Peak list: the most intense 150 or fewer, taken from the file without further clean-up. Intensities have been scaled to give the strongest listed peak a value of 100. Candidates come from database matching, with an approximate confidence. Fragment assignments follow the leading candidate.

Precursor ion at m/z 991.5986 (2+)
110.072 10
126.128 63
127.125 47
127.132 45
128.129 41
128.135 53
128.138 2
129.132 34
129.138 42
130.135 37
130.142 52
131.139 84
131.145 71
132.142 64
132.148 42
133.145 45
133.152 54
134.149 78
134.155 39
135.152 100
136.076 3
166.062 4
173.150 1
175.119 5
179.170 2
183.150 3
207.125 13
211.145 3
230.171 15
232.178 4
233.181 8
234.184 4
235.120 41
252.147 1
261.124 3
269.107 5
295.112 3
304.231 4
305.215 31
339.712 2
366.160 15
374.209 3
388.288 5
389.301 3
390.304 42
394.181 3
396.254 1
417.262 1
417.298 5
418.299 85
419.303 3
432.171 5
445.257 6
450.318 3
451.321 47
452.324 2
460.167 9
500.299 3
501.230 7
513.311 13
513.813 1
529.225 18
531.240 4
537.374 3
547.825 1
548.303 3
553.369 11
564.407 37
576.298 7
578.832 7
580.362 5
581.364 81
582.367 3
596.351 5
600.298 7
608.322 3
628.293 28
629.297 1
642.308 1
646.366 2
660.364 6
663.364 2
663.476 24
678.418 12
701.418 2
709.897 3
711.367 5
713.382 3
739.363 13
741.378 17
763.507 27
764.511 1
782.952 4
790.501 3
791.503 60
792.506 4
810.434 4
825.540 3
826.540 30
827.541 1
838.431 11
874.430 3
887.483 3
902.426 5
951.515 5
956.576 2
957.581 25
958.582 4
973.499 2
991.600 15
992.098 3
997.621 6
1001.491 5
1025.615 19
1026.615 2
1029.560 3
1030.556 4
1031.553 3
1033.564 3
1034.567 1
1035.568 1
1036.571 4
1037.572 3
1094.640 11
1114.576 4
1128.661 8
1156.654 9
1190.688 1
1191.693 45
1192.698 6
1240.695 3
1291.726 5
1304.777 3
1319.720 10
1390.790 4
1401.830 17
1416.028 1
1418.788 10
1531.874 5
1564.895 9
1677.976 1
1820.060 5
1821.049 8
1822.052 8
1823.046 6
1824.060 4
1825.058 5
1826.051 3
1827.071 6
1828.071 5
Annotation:
- 451.321: y1
- 564.407: y2
- 663.476: y3
- 826.540: y4
- 957.581: y5
- 1094.640: y6
- 547.825: y6++
- 1191.693: y7
- 596.351: y7++
- 1304.777: y8
- 1401.830: y9
- 701.418: y9++
- 1564.895: y10
- 782.952: y10++
- 418.299: b1
- 581.364: b2
- 678.418: b3
- 791.503: b4
- 1025.615: b6
- 513.311: b6++
- 1156.654: b7
- 578.832: b7++
- 1319.720: b8
- 660.364: b8++
- 1418.788: b9
- 709.897: b9++
- 1531.874: b10
- 390.304: a1
- 553.369: a2
- 763.507: a4
- 997.621: a6
- 1128.661: a7
- 1291.726: a8
- 1390.790: a9
- 991.600: precursor++
- 183.150: internal-PL-CO
- 207.125: internal-PH-CO
- 211.145: internal-PL
- 235.120: internal-PH
- 261.124: internal-YP
- 269.107: internal-HM
- 295.112: internal-MY
- 366.160: internal-PHM
- 374.209: internal-YPL
- 394.181: internal-MYV
- 432.171: internal-HMY
- 445.257: internal-PLPH
- 529.225: internal-PHMY
- 531.240: internal-HMYV
- 576.298: internal-PLPHM
- 628.293: internal-PHMYV
- 739.363: internal-PLPHMY
- 741.378: internal-PHMYVI
- 110.072: Imm-H
- 136.076: Imm-Y
- 305.215: tag ion
- 126.128: reporter
- 127.125: reporter
- 127.132: reporter
- 128.129: reporter
- 128.135: reporter
- 128.138: reporter
- 129.132: reporter
- 129.138: reporter
- 130.135: reporter
- 130.142: reporter
- 131.139: reporter
- 131.145: reporter
- 132.142: reporter
- 132.148: reporter
- 133.145: reporter
- 133.152: reporter
- 134.149: reporter
- 134.155: reporter
- 135.152: reporter
- 419.303: b1 iso1
- 452.324: y1 iso1
- 513.813: b6++ iso1
- 582.367: b2 iso1
- 629.297: internal-PHMYV iso1
- 764.511: a4 iso1
- 792.506: b4 iso1
- 827.541: y4 iso1
- 958.582: y5 iso1
- 992.098: precursor++ iso1
- 1026.615: b6 iso1
- 1192.698: y7 iso1
Rank 1: [TMTpro]-IYPLPHMYVIK[TMTpro], probability 99%
PTMs: a TMTpro tag on the N-terminus and a TMTpro tag on K11
Molecular formula: C84[13C]14H154N16[15N]4O20S
Precursor error: +5.4 ppm
Source protein: Succinate dehydrogenase [ubiquinone] iron-sulfur subunit, mitochondrial (Sdhb, Q9CQA3)

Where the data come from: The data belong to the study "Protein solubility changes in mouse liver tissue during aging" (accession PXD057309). The origin of the sample is Mus musculus. Sample details: run type: fraction series; material: liver; fraction: 22. Proteins were cut into peptides with trypsin. Mass spectrometer: Orbitrap Exploris 480. Fragmentation method: HCD.